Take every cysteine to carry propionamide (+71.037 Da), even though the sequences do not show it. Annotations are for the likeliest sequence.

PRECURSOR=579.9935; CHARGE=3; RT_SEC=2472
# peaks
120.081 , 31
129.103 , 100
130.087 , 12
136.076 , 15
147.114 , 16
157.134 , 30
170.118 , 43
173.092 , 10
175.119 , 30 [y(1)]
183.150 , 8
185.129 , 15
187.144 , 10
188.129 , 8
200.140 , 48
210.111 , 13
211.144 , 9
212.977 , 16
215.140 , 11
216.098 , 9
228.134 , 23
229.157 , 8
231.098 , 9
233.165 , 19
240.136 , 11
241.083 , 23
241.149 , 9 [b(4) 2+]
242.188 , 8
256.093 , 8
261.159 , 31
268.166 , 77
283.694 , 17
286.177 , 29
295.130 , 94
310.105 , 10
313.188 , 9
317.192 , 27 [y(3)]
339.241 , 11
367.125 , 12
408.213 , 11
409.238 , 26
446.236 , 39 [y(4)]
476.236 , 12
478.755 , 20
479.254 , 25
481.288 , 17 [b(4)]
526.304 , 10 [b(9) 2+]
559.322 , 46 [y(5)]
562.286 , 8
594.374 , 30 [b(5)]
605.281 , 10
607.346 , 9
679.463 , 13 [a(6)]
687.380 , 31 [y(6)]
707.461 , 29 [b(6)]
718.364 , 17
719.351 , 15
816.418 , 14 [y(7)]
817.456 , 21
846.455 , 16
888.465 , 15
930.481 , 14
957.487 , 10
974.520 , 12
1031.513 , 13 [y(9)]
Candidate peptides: {"PRNILLTNEQLEAAR": 0.99}
Monoisotopic mass: 1736.9533 Da
Intensity explained: 23%
Backbone bonds with an ion: 9 of 14
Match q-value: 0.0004
Species: Bos taurus

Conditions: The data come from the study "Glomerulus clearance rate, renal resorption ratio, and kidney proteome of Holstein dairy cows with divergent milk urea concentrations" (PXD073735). The material is from Bos taurus. The sample: strain: German Holstein; material: kidney cortex and medulla; medium: total mixed ration, 15% crude protein. Proteins were cut into peptides with trypsin. MS instrument: Q Exactive HF.